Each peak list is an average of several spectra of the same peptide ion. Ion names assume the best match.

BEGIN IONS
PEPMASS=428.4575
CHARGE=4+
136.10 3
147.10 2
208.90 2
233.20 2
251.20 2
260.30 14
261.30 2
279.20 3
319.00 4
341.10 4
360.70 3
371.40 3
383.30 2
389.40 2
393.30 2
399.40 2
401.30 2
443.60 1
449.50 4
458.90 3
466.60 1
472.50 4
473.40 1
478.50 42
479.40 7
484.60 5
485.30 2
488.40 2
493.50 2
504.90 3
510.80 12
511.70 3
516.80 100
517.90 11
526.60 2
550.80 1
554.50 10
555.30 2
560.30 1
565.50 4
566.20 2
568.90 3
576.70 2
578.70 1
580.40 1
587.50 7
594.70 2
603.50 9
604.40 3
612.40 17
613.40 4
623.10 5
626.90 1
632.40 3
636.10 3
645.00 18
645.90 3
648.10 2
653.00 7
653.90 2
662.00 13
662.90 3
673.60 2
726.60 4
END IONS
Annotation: 147.10 y1; 251.20 a2; 260.30 y2; 279.20 b2; 478.50 y13(3+); 510.80 y14-H2O(3+); 516.80 y14(3+) or y9-H2O(2+); 554.50 y10(2+); 568.90 b10(2+); 603.50 b11-H2O(2+); 612.40 b11(2+); 632.40 y6; 662.00 b12(2+)
Proposed peptide: YDSTHGRFDGSVEIK, 0.99
PTMs: none; Calculated mass: 1709.8009 Da; Explained intensity: 58%; Bond coverage: 8 of 14; From protein: Glyceraldehyde-3-phosphate dehydrogenase 1 (tdh1, P78958); Organism: Schizosaccharomyces pombe

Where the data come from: Sample from Schizosaccharomyces pombe. Tandem mass spectra were obtained by CID. The fragment scans are low resolution (about ±0.5 m/z).